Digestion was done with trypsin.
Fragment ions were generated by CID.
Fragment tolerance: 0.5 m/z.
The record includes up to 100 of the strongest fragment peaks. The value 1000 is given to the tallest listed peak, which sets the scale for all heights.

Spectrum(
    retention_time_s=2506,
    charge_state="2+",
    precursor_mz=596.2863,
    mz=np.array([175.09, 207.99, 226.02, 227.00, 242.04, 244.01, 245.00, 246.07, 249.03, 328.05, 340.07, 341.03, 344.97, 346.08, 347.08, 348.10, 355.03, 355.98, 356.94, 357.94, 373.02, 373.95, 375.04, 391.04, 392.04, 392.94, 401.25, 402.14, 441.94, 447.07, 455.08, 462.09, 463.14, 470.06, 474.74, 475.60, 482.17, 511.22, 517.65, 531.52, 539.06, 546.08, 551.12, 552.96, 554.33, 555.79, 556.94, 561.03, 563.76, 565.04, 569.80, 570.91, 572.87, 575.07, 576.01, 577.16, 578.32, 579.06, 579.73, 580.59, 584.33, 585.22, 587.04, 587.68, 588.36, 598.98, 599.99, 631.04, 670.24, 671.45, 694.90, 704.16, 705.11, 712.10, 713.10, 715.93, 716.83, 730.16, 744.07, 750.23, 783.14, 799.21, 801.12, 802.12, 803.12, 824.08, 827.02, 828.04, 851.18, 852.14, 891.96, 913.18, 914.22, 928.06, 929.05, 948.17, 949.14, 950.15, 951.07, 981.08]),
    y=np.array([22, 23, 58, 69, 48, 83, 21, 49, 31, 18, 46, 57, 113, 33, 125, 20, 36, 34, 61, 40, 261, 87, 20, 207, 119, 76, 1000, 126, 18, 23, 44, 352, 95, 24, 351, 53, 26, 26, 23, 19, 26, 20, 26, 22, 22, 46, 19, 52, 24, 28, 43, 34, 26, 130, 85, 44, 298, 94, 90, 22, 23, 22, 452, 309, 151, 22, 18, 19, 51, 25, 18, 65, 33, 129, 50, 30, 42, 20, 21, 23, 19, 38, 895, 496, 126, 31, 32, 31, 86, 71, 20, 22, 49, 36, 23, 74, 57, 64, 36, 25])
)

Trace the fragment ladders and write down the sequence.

Precursor neutral mass is 1190.558 Da (m/z 596.2863, charge state 2+).

Stepping through the y ions from the C-terminus, beginning from water plus a proton (19.018):
y1 175.09: +156.07 = R
y2 246.07: +70.98 = A
y3 347.08: +101.01 = T
y4 462.09: +115.01 = D
y5 575.07: +112.98 = L/I
y6 704.16: +129.09 = E
y7 801.12: +96.96 = P
Intact peptide (MH+) less the final y ion: 390.45 = a stretch that the mass alone does not identify

We read the b series from the N-terminus, starting from a proton (1.007):
b2 244.01: +243.00 = possibly D + K/Q, or E + N, or G + W, or R + S
b3 391.04: +147.03 = F
b(n) 730.16: +339.12 = a stretch that the mass alone does not identify

So far the sequence reads [gap 243.00]FPELDTAR, with masses in place of the unread parts. L is written for L/I.

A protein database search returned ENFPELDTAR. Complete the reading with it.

The gap of 243.00 is EN, calculated 243.086.
Whole peptide: calculated 1190.557 Da, measured 1190.558.

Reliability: 99%
Identified fragments: y1 = 175.09, y2 = 246.07, y3 = 347.08, y4 = 462.09, y5 = 575.07, y6 = 704.16, y7 = 801.12, y7^2 = 401.25, y8^2 = 474.74, b2 = 244.01, b3 = 391.04, b6 = 730.16, b2-H2O = 226.02, b2-NH3 = 227.00, b3-H2O = 373.02, b4-H2O = 470.06, p-H2O^2 = 587.04, y4+i = 463.14, y6+i = 705.11, y7+i = 802.12